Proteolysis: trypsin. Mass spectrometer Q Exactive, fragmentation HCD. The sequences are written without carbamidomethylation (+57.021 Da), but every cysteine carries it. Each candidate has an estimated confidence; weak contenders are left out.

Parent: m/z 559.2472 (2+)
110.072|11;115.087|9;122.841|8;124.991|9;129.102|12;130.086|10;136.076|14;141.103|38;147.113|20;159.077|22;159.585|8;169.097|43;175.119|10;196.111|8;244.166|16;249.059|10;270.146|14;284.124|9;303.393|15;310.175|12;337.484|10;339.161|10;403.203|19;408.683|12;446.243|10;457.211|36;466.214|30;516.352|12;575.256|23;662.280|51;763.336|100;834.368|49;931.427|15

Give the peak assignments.
y1 at 175.119; y3 at 403.203; y5 at 575.256; y6 at 662.280; y7 at 763.336; y8 at 834.368; y9 at 931.427; y9++ at 466.214; b3 at 284.124; y8-H2O++ at 408.683; y9-H2O++ at 457.211; a2 at 159.077; AP-CO internal at 141.103; AP internal at 169.097; PAT internal at 270.146

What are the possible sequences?
DAPATSGDNNR
ID confidence: firm, 99%